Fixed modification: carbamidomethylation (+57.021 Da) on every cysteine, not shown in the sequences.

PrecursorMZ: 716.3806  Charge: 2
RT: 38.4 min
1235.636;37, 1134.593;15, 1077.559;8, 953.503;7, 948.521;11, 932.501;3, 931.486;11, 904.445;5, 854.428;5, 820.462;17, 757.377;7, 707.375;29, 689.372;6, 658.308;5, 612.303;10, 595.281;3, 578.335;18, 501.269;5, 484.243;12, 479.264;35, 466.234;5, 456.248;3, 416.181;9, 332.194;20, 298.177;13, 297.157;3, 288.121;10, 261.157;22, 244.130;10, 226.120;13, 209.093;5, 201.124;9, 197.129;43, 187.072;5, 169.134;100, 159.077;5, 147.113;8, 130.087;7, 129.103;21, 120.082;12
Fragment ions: 147.11 -> y1, 261.16 -> y2, 332.19 -> y3, 479.26 -> y4, 578.34 -> y5, 707.38 -> y6, 820.46 -> y7, 948.52 -> y8, 1077.56 -> y9, 1134.59 -> y10, 1235.64 -> y11, 197.13 -> b2, 298.18 -> b3, 484.24 -> b5, 612.30 -> b6, 854.43 -> b8, 953.50 -> b9, 129.10 -> y1-H2O, 130.09 -> y1-NH3, 244.13 -> y2-NH3, 689.37 -> y6-H2O, 931.49 -> y8-NH3, 466.23 -> b5-H2O, 595.28 -> b6-NH3, 169.13 -> a2, 456.25 -> a5, 159.08 -> int. TG, 187.07 -> int. GE, 201.12 -> int. VT, 288.12 -> int. TGE, 416.18 -> int. TGEQ, 120.08 -> Imm-F
Candidate sequences:
  PVTGEQIEVFANK (firm, 99%)
Modified residues: none
Monoisotopic mass: 1430.7405 Da
Precursor error: +4.3 ppm
Share of listed intensity explained: 92%

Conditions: The sample is from Homo sapiens. Proteins were subjected to digestion with trypsin. Fragmentation method: HCD.